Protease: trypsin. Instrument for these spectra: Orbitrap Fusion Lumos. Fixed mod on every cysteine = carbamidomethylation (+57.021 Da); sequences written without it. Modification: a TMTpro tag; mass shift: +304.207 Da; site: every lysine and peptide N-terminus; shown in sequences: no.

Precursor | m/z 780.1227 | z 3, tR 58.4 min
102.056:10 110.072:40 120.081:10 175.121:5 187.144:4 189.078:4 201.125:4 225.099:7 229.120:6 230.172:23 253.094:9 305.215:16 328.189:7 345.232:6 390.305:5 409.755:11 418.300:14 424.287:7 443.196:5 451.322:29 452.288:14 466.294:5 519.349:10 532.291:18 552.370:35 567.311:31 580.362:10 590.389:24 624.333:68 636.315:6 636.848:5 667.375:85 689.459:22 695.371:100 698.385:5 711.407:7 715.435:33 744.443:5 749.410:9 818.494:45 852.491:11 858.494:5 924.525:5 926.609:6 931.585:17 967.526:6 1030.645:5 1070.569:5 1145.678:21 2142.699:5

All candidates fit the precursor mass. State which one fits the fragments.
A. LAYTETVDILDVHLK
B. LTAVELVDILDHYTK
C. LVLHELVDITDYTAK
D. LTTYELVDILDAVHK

B (LTAVELVDILDHYTK). Matches (b and y ions) = 2 for A, 13 for B, 3 for C and 3 for D.

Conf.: near certain
Fragment matches:
818.494	b5
110.072	immonium H
552.370	y2
715.435	y3
451.322	y1
590.389	b3
689.459	b4
1145.678	b8
532.291	y6-NH3++
931.585	b6
305.215	tag ion
418.300	b1
852.491	y4
519.349	b2
102.056	immonium E
328.189	int LVD
967.526	y5
1030.645	b7
390.305	a1